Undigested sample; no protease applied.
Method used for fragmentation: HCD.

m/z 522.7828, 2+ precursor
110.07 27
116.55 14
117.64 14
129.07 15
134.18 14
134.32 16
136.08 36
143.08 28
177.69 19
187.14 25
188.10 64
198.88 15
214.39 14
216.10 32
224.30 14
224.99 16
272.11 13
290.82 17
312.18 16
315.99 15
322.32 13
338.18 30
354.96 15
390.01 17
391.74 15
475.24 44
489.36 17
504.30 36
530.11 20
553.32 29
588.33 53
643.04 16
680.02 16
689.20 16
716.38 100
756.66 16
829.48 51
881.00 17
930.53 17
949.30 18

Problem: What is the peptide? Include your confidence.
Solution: NTLQLHRY (99%)

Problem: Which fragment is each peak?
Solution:
110.07 immonium H
136.08 immonium Y
188.10 a2
216.10 b2
338.18 y2
475.24 y3
588.33 y4
716.38 y5
829.48 y6
930.53 y7

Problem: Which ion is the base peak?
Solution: Assignment for m/z 716.38: y5, i.e. the last 5 residues (QLHRY), charge 1+.